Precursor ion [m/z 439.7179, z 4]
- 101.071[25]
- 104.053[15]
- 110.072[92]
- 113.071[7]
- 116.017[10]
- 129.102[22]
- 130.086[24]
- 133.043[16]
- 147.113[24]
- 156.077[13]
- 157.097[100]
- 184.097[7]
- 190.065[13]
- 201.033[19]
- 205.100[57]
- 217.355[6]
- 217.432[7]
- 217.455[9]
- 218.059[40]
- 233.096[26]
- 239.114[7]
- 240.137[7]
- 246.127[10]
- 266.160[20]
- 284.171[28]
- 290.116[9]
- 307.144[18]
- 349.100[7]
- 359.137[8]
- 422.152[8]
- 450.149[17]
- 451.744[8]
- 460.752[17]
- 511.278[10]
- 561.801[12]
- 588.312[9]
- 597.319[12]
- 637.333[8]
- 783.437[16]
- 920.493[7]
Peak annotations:
  147.113 y1 +K
  284.171 y2 +H
  783.437 y6
  920.493 y7 +H
  460.752 y7(2+)
  511.278 y8(2+) +T
  561.801 y9(2+) +T
  597.319 y10(2+) +A
  233.096 b2 +TM
  290.116 b3 +G
  450.149 b4 +C[Carbamidomethyl]
  129.102 y1-18
  130.086 y1-17
  266.160 y2-18
  451.744 y7-18(2+)
  588.312 y10-18(2+)
  205.100 a2
  422.152 a4
  190.065 int(GC[Carbamidomethyl]-28)
  218.059 int(GC[Carbamidomethyl])
  239.114 int(TH)
  349.100 int(MGC[Carbamidomethyl])
  104.053 immonium M
  110.072 immonium H
  133.043 immonium C(cam)
Candidates, best first:
1. TMGC[Carbamidomethyl]LATTHSK[Succinyl]AIHK (99%)
Formula: C73H122N22O24S2 | Monoisotopic mass: 1754.8444 Da | Cleavages seen: 10 of 14 | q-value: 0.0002 | From protein: 4-aminobutyrate aminotransferase, mitochondrial (Abat, P61922) | Position in protein: 221-235 | Taxon: Mus musculus | Order not fixed by the main ion series: T1-M2, S10-I13

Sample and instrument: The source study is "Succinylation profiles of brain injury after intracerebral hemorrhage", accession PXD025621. Species: Mus musculus. Recorded for this sample: strain: C57BL/6; material: brain tissue; treatment: sham (saline injection); time: 3 days after surgery; extract: succinyllysine-enriched peptides. Protein cleavage by trypsin. Spectra from Q Exactive HF, fragmentation method HCD.